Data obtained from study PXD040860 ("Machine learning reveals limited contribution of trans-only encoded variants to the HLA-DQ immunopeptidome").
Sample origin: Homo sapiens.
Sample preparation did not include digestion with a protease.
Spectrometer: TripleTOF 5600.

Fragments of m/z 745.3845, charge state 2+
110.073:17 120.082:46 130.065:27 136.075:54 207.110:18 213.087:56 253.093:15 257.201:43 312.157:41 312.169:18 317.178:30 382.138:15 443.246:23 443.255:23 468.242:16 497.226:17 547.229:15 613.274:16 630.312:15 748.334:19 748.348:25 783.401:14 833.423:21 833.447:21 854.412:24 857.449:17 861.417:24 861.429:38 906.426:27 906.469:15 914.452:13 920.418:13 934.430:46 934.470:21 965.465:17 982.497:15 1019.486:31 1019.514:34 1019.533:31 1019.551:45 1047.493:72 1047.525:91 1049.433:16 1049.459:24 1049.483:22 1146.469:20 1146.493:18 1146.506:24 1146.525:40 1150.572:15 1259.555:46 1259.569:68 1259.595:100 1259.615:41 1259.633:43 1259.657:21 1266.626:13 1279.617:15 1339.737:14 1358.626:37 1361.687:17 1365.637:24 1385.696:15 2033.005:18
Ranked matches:
1. LPEMRAYWPDVI (prob. 99%)
PTMs: none | Elemental formula: C70H104N16O18S | Theoretical neutral mass: 1488.7435 Da | Error: +7.3 ppm | Share of listed intensity explained: 28% | Backbone bonds with an ion: 7 of 11 | Source protein: Ribonuclease T2 (RNASET2, O00584) | Protein positions: 90-101 | Neutral mass: 1488.754 Da | Order not fixed by the main ion series: L1-P2, R5-Y7, P9-D10
Interpreted peaks: y4 443.246, y8 1019.533, y9 1150.572, y10 1279.617, b7 861.429, b8 1047.493, b10 1259.595, b10(2+) 630.312, b11 1358.626, a7 833.423, a8 1019.514, int(PDV) 312.157, int(PEMRAY) 748.348, imm. Y 136.075